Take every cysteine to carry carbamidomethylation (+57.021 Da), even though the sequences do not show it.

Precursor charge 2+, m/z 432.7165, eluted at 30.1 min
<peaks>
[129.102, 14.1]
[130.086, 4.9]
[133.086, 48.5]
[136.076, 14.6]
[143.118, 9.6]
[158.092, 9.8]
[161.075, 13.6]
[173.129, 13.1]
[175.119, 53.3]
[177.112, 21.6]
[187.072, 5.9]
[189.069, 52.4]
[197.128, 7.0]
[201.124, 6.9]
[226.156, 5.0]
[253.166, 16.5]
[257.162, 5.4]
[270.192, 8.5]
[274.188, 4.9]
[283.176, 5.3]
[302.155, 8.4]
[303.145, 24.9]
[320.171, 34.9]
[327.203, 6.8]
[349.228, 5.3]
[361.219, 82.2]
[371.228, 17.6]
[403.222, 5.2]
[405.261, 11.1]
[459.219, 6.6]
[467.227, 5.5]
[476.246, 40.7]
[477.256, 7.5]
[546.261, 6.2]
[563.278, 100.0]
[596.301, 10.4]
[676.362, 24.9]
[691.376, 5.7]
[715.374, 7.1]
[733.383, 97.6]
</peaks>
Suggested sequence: MGLSDSVR [99%]
Modifications: none | Chemical formula: C34H61N11O13S | Theoretical neutral mass: 863.4171 Da | Precursor error: +1.6 ppm | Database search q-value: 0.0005 | Cleavage: one end was not made by the enzyme | Order not shown by the fragments: none
Fragment annotation:
| m/z | ion |
|---|---|
| 158.092 | y(1)-17 |
| 161.075 | a(2) |
| 173.129 | internal LS-28 |
| 175.119 | y(1) |
| 189.069 | b(2) |
| 201.124 | internal LS |
| 257.162 | y(2)-17 |
| 274.188 | y(2) |
| 302.155 | b(3) |
| 361.219 | y(3) |
| 459.219 | y(4)-17 |
| 476.246 | y(4) |
| 563.278 | y(5) |
| 676.362 | y(6) |
| 715.374 | y(7)-18 |
| 733.383 | y(7) |

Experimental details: The sample derives from Homo sapiens. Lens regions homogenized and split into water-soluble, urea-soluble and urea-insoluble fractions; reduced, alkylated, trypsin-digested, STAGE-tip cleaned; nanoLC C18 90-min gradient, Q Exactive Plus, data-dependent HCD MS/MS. The sample: material: lens fiber cells; extract: urea-insoluble fraction; lens region: outer nucleus. Protease: trypsin. Fragmentation method: HCD.